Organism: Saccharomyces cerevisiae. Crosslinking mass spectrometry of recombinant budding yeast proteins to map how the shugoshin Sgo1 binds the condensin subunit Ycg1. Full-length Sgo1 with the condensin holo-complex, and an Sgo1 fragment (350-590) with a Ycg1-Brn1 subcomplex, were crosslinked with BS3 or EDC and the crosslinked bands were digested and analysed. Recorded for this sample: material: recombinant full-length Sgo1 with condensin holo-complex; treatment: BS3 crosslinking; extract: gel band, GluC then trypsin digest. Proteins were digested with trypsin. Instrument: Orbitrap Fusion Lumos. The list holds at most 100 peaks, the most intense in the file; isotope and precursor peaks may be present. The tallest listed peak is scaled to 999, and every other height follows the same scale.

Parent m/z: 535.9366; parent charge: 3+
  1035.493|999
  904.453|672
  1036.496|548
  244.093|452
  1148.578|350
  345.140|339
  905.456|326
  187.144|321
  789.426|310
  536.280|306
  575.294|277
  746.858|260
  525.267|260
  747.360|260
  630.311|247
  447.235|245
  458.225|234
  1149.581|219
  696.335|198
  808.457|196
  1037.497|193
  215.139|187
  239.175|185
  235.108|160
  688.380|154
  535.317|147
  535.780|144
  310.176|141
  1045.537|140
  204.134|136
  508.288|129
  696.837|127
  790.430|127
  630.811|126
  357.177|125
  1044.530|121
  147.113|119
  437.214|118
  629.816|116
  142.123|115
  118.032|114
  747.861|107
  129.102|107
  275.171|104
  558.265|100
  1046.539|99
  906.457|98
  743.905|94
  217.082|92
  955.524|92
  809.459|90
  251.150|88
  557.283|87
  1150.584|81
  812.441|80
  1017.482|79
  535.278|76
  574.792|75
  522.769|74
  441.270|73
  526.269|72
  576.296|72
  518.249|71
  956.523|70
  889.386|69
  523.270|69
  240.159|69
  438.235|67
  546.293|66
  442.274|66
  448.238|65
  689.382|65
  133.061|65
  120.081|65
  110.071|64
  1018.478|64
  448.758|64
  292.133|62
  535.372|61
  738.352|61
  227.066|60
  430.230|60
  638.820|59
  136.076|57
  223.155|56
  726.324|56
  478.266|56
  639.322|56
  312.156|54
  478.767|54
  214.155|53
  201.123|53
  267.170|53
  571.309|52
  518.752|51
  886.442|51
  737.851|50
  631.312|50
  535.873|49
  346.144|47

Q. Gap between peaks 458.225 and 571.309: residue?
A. With a residue mass of 113.084, leucine or isoleucine (L/I) matches the gap of 113.084.

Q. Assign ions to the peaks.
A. [(147.11, "y1"), (310.18, "y2"), (447.24, "y3"), (575.29, "y4"), (688.38, "y5"), (789.43, "y6"), (904.45, "y7"), (1035.49, "y8"), (518.25, "y8++"), (1148.58, "y9"), (574.79, "y9++"), (638.82, "y10++"), (696.34, "y11++"), (746.86, "y12++"), (215.14, "b2"), (458.23, "b4"), (571.31, "b5"), (129.10, "y1-H2O"), (557.28, "y4-H2O"), (558.27, "y4-NH3"), (886.44, "y7-H2O"), (1017.48, "y8-H2O"), (629.82, "y10-H2O++"), (630.31, "y10-NH3++"), (737.85, "y12-H2O++"), (738.35, "y12-NH3++"), (312.16, "b3-H2O"), (187.14, "a2"), (430.23, "a4"), (217.08, "int. TD"), (244.09, "int. DQ"), (345.14, "int. TDQ"), (357.18, "int. DQI"), (110.07, "imm(H)"), (136.08, "imm(Y)"), (346.14, "int. TDQ iso1"), (448.24, "y3 iso1"), (518.75, "y8++ iso1"), (576.30, "y4 iso1"), (630.81, "y10-NH3++ iso1"), (631.31, "y10-NH3++ iso2"), (639.32, "y10++ iso1"), (689.38, "y5 iso1"), (696.84, "y11++ iso1"), (747.36, "y12++ iso1"), (747.86, "y12++ iso2"), (790.43, "y6 iso1"), (905.46, "y7 iso1"), (906.46, "y7 iso2"), (1018.48, "y8-H2O iso1"), (1036.50, "y8 iso1"), (1037.50, "y8 iso2"), (1149.58, "y9 iso1"), (1150.58, "y9 iso2")]

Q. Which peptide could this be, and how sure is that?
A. ITDQIMDTIQHYK
Reliability: 99%

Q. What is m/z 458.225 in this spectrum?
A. The ion observed at m/z 458.225 is b4. It represents the first 4 residues (ITDQ), charge 1+.